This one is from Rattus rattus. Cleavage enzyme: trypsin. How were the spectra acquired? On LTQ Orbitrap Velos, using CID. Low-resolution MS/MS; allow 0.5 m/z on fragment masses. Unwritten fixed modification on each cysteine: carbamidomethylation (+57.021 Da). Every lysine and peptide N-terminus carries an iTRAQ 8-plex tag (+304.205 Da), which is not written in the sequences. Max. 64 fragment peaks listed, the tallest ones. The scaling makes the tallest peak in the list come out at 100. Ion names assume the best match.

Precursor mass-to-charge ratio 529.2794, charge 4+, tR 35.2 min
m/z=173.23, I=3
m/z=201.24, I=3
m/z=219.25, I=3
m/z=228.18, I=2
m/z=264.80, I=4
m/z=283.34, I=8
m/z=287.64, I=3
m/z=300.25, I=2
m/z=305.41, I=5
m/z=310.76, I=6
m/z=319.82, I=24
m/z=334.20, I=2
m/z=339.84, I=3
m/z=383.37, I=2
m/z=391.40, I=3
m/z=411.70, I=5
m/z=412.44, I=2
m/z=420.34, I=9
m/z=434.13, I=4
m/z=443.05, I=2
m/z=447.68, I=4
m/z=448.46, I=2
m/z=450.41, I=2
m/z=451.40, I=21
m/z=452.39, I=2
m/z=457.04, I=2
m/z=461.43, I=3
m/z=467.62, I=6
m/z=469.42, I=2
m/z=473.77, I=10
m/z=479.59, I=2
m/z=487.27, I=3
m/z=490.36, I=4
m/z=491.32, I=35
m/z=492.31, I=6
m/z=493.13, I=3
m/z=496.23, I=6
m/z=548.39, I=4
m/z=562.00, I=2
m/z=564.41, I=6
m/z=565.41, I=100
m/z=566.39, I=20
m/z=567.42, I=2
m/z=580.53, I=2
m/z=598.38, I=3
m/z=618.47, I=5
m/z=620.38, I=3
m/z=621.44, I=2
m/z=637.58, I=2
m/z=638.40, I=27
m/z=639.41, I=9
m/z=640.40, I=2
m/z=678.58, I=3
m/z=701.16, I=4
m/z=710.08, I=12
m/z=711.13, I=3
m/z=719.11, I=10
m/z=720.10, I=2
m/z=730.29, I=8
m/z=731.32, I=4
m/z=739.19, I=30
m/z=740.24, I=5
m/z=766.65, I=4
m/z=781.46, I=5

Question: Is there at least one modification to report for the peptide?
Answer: Yes. Modification entry: oxidation on M3.

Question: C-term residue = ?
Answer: Lysine, written K.

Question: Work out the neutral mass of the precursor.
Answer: From (m/z − 1.00728) × 4 we get 2113.088 Da.

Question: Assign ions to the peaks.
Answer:
283.34 → y(2)^2
319.82 → b(3)^2
420.34 → b(1)
451.40 → y(1)
452.39 → y(1)+i
491.32 → b(2)
492.31 → b(2)+i
565.41 → y(2)
566.39 → y(2)+i
620.38 → b(3)-H2O
638.40 → b(3)
639.41 → b(3)+i
678.58 → y(3)
710.08 → b(11)-H2O^2
719.11 → b(11)^2
739.19 → y(11)^2

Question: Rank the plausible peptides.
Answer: DAM[Oxidation]PSDANLNSINK
ID confidence: very strong